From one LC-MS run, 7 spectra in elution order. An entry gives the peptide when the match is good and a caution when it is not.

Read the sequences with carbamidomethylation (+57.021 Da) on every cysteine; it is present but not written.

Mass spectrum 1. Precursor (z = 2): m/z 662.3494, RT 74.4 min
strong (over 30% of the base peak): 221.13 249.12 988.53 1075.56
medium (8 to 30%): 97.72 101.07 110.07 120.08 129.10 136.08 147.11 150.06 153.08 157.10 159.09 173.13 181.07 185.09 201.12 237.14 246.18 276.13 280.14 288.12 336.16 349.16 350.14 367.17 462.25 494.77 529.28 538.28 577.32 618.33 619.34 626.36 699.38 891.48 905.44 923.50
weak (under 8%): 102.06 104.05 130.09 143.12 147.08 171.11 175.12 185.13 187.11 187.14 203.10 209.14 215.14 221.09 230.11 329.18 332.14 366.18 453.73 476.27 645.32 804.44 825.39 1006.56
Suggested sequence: TFSPSNITTEVK
Match confidence: 0.99
Next best: none
Peak identities:
102.06: imm E
120.08: imm F
129.10: y1-H2O
130.09: y1-NH3
147.11: y1
157.10: internal SP-CO
185.09: internal SP
187.14: internal IT-CO
203.10: internal TT
215.14: internal IT
221.13: a2
246.18: y2
249.12: b2
329.18: internal NIT
336.16: b3
476.27: y4
494.77: y9^2
529.28: y10-H2O^2
538.28: y10^2
577.32: y5
891.48: y8
988.53: y9
1075.56: y10

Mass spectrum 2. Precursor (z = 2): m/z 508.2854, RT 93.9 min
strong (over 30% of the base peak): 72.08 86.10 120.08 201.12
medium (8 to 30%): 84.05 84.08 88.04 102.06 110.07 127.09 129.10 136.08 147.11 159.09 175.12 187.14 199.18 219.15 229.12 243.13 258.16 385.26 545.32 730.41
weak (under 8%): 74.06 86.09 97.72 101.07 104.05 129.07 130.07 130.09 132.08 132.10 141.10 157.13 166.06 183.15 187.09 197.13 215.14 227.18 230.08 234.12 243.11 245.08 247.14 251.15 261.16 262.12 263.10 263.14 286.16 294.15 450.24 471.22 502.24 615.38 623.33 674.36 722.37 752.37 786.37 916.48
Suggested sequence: VWDLGNALK
Match confidence: 0.65
Next best: none
Peak identities:
72.08: imm V
84.08: imm K-NH3
86.10: imm L/I
88.04: imm D
129.10: y1-H2O
130.09: y1-NH3
147.11: y1
159.09: imm W
243.11: internal GNA
258.16: a2
286.16: b2
450.24: y8-NH3^2
615.38: y6
730.41: y7
916.48: y8

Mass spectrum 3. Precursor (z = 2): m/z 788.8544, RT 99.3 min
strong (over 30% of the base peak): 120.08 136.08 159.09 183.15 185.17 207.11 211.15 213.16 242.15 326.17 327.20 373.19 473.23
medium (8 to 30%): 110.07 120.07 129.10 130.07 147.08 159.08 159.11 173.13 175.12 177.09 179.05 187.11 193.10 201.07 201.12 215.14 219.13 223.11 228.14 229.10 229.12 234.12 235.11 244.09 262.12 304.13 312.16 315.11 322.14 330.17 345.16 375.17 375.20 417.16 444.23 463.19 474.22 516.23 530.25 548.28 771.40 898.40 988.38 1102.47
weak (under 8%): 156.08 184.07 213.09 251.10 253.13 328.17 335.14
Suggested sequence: AYSAYDNIQNMSVT
Match confidence: 0.75
Next best: none
Peak identities:
120.07: y1
136.08: imm Y
201.12: y2-H2O
207.11: a2
219.13: y2
235.11: b2
304.13: b3-H2O
322.14: b3
375.17: b4-H2O
898.40: b8

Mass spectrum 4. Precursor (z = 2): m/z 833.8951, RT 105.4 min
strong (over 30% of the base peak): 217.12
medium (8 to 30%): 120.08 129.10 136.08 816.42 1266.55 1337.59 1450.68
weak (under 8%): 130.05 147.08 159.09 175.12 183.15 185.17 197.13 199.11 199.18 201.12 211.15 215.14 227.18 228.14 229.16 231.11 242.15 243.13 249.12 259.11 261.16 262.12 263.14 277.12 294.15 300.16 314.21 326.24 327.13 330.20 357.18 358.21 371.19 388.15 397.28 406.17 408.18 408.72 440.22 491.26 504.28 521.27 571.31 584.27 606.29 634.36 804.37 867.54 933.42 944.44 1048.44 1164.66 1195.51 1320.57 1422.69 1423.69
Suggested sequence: FLYENHEDFAALPT
Match confidence: 0.99
Next best: none
Peak identities:
120.08: imm F
136.08: imm Y
183.15: internal LP-CO
199.11: y2-H2O
211.15: internal LP
217.12: y2
261.16: b2
330.20: y3
804.37: b6
933.42: b7
1048.44: b8
1195.51: b9
1266.55: b10
1337.59: b11
1450.68: b12

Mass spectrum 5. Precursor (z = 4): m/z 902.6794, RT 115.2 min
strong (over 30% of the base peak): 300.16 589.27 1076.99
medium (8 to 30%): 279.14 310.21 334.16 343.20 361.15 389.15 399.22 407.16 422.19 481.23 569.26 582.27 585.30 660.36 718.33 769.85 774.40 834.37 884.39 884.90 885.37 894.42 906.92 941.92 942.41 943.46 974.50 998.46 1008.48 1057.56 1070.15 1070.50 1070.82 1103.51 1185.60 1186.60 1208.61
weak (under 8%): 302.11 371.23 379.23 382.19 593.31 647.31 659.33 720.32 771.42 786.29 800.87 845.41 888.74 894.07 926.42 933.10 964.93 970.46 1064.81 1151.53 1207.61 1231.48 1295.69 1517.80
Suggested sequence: GIEVWDLNPEDKSQINTEVFDPAMDTSERDR as its M+1 isotope
Match confidence: 0.85
Next best: none
Peak identities:
300.16: b3
371.23: a4
382.19: y6^2
399.22: b4
585.30: b5
589.27: y10^2
720.32: y12^2
769.85: y13^2
834.37: y14^2
884.90: y15^2
894.07: y23^3
894.42: y23^3 13C
941.92: y16^2
970.46: b17^2
998.46: y17^2
1070.15: y27^3

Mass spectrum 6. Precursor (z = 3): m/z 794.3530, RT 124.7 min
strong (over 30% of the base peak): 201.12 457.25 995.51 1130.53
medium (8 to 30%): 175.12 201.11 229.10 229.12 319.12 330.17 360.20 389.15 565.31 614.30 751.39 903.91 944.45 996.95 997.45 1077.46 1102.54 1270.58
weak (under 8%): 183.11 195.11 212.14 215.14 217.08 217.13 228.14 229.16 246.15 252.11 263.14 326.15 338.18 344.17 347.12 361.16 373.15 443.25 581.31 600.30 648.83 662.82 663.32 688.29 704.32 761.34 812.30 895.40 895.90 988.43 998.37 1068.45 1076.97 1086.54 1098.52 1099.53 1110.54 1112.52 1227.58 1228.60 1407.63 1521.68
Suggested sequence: DLCWGEVNHCDPFWNLYR
Match confidence: 0.99
Next best: none
Peak identities:
175.12: y1
201.12: a2
229.12: b2
338.18: y2
361.16: a3
389.15: b3
565.31: y4
704.32: y10^2
751.39: y5
761.34: y11^2
895.40: y14-NH3^2
895.90: y14-NH3^2 13C
903.91: y14^2
988.43: y15-NH3^2
995.51: y7
996.95: y15^2
997.45: y15^2 13C
1068.45: y16-NH3^2
1076.97: y16^2
1077.46: y16^2 13C
1110.54: y8
1270.58: y9
1407.63: y10
1521.68: y11

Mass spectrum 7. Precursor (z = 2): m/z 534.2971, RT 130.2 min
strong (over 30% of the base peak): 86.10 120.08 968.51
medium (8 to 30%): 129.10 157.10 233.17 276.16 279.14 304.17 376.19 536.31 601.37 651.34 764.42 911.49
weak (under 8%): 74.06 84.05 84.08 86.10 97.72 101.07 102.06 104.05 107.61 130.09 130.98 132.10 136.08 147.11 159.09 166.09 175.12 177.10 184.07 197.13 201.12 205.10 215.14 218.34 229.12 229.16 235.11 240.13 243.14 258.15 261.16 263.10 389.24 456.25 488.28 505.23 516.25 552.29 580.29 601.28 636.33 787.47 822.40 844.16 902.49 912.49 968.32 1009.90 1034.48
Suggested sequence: VGFLDFLEK
Match confidence: 0.99
Next best: none
Peak identities:
84.05: imm E-H2O
84.08: imm K-NH3
86.10: imm L/I
102.06: imm E
120.08: imm F
129.10: a2
130.09: y1-NH3
147.11: y1
157.10: b2
177.10: internal GF-CO
201.12: internal LD-CO
205.10: internal GF
215.14: internal LE-CO
229.12: internal LD
233.17: internal FL-CO
235.11: internal DF-CO
243.14: internal LE
258.15: y2-H2O
261.16: internal FL
263.10: internal DF
276.16: y2
304.17: b3
376.19: internal FLD
389.24: y3
456.25: y7^2
505.23: internal DFLE
536.31: y4
651.34: y5
764.42: y6
911.49: y7
968.51: y8

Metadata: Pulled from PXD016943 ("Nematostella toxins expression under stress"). Source organism: Nematostella vectensis. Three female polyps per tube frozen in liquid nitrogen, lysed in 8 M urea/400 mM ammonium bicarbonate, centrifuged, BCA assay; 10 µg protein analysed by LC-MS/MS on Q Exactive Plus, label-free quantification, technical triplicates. Sample conditions: material: whole polyps (3 females pooled); strain: North Carolina population; treatment: control (20 °C, normal conditions). The proteins were cleaved with trypsin. Spectra were acquired by HCD fragmentation.